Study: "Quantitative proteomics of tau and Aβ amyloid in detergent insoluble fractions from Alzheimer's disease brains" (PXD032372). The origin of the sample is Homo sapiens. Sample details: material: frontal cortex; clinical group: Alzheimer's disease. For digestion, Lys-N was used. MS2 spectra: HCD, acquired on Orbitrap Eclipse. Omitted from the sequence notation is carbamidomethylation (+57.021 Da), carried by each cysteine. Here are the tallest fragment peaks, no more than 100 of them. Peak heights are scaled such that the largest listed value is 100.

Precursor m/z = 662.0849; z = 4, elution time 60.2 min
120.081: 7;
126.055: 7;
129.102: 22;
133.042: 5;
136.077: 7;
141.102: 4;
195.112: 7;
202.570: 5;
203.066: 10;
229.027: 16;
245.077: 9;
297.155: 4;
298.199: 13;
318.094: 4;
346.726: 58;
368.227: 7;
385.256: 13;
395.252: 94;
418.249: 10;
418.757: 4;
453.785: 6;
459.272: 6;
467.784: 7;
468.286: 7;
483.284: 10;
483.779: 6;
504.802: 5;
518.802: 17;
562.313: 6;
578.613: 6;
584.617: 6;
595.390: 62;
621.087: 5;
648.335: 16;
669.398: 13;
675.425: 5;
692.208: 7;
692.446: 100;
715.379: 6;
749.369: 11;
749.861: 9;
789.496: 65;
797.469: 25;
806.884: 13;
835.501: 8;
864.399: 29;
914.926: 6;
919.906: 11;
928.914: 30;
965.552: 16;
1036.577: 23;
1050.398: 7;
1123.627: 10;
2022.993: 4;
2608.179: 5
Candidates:
- KIVRGDQPAASGDSDDDEPPPLPRL, probability 99%
Elemental formula: C112H181N33O41
Calculated monoisotopic mass: 2644.3093 Da
Precursor error: +0.5 ppm
Matched intensity: 78%
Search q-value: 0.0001
Protein: Membrane-associated progesterone receptor component 1 (PGRMC1, O00264)
Taxon: Homo sapiens
Residues whose order the peaks leave open: K1-D6, P8-A9, G12-D13, S14-D15, P21-L22, P23-L25
Explained peaks:
| m/z | ion |
|---|---|
| 385.256 | y3 |
| 595.390 | y5 |
| 298.199 | y5^2 |
| 692.446 | y6 |
| 346.726 | y6^2 |
| 789.496 | y7 |
| 395.252 | y7^2 |
| 669.398 | b6 |
| 797.469 | b7 |
| 965.552 | b9 |
| 483.284 | b9^2 |
| 1036.577 | b10 |
| 518.802 | b10^2 |
| 1123.627 | b11 |
| 562.313 | b11^2 |
| 648.335 | b13^2 |
| 749.369 | b15^2 |
| 806.884 | b16^2 |
| 864.399 | b17^2 |
| 928.914 | b18^2 |
| 368.227 | y3-NH3 |
| 675.425 | y6-NH3 |
| 919.906 | b18-H2O^2 |
| 195.112 | internal PP |
| 203.066 | internal DS |
| 245.077 | internal DE |
| 297.155 | internal QPA |
| 318.094 | internal DSD |